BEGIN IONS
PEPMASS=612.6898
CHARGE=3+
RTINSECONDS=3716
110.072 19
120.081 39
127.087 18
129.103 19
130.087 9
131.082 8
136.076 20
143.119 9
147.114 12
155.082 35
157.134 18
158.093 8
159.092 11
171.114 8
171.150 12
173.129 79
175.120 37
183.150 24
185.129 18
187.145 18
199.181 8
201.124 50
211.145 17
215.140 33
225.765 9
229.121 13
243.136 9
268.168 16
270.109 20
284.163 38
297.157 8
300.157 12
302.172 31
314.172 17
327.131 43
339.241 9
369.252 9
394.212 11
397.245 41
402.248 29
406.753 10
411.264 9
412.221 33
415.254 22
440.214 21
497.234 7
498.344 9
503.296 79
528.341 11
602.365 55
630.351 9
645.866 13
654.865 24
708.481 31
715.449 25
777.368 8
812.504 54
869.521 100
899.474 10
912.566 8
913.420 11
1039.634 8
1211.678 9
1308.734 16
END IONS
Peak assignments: y1 175.120; y4 402.248; y5 503.296; y6 602.365; y7 715.449; y8 812.504; y8^2 406.753; y9 869.521; y11 1039.634; y13 1211.678; y14 1308.734; y14^2 654.865; b2 201.124; b3 302.172; b4 415.254; b5 528.341; y1-NH3 158.093; y14-H2O^2 645.866; b3-H2O 284.163; b4-H2O 397.245; a2 173.129; internal PG-CO 127.087; internal GI-CO 143.119; internal PG 155.082; internal GI 171.114; internal IP-CO 183.150; internal TL-CO 187.145; internal IP 211.145; internal TL 215.140; internal IPG 268.168; internal PGD 270.109; internal PGDG 327.131; internal PLVT 411.264; internal PGDGI 440.214; internal PGDGIG 497.234
Top hit: TVTLIPGDGIGPLVTGAVR, probability 0.99
Molecular formula: C82H142N22O25
Calculated mass: 1835.0516 Da
Precursor error: -2.2 ppm
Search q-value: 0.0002
Residues whose order the peaks leave open: T1-V2, G7-D8, G9-I10, G16-V18

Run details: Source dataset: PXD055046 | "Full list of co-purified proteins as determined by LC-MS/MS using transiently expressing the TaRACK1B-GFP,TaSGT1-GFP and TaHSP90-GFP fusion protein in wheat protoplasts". Sample origin: Triticum aestivum. Recorded for this sample: material: protoplasts; genotype: transient expression of TaSGT1-GFP; treatment: bait TaSGT1-GFP; time: 16 h after transfection; extract: immunoprecipitation eluate. The peptides come from proteins digested with trypsin. The data were collected using HCD fragmentation.